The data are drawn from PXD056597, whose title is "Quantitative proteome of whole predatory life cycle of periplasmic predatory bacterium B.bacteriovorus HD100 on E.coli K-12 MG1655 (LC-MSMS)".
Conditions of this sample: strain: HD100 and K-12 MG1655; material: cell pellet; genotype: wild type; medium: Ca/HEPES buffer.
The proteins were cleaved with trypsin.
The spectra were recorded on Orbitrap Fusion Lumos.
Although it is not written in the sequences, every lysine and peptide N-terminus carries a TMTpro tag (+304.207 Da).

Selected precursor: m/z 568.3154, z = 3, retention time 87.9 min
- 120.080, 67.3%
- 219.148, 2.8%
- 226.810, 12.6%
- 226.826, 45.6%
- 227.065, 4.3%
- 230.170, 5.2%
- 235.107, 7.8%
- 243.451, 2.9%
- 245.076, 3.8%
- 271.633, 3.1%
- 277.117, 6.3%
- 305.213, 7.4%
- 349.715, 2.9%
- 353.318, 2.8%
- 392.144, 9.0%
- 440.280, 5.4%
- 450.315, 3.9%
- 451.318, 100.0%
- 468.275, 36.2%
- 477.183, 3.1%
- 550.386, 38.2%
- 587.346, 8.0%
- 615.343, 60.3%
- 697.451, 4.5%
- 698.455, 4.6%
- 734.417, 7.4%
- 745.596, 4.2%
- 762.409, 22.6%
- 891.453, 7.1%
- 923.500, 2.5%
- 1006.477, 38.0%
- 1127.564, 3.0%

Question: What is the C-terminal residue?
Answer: Lysine, symbol K.

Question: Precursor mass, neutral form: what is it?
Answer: That works out to 1701.924 Da: (m/z − 1.00728) × 3.

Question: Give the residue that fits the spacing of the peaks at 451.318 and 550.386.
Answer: gap=99.068; residue=valine (V); residue mass=99.068

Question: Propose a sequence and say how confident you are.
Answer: YFFEDFVK
Chance of being right: 99%

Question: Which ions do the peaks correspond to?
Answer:
- y1, 451.318
- y2, 550.386
- y3, 697.451
- b1, 468.275
- b2, 615.343
- b3, 762.409
- b4, 891.453
- b5, 1006.477
- a1, 440.280
- a2, 587.346
- a3, 734.417
- internal ED-H2O, 227.065
- internal ED, 245.076
- internal FE, 277.117
- internal FED, 392.144
- imm. F, 120.080
- intact tag, 305.213

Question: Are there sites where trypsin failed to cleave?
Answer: Zero.

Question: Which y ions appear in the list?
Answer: y1, y2 and y3.